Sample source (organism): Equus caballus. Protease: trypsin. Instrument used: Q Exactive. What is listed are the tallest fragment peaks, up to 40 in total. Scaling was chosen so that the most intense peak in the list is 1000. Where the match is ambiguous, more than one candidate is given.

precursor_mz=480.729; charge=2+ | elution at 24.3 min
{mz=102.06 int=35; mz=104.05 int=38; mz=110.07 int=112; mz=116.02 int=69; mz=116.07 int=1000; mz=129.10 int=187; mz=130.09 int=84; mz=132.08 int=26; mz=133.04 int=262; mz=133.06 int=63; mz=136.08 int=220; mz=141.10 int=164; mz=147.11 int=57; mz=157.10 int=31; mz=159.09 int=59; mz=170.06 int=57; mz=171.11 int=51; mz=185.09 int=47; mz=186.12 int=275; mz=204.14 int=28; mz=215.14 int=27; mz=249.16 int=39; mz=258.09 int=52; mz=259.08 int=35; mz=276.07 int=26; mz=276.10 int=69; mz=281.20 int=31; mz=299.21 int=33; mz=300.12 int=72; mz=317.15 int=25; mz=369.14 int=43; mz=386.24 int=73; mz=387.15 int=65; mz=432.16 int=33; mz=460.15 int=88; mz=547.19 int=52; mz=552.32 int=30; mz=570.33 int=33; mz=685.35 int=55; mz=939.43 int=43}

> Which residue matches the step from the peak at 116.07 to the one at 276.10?
The interval measures 160.03 and matches cysteine (C) with carbamidomethylation, residue mass 160.03.

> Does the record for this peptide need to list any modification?
Yes, it is modified: carbamidomethylation on the N-terminus and carbamidomethylation on C7.

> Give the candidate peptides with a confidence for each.
* [Carbamidomethyl]-KLSPSDC[Carbamidomethyl]P, 0.85
* something else, 0.15

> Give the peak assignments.
116.07: y(1), 133.04: imm(C(cam)), 157.10: int. SP-CO, 185.09: int. SP, 186.12: b(1), 258.09: y(2)-H2O, 276.07: int. DC[Carbamidomethyl], 276.10: y(2), 281.20: b(2)-H2O, 299.21: b(2), 300.12: int. PSD, 386.24: b(3), 387.15: int. SPSD, 460.15: y(4)-H2O, 552.32: b(5)-H2O, 570.33: b(5), 685.35: b(6)

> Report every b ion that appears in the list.
b1, b2, b3, b5 and b6.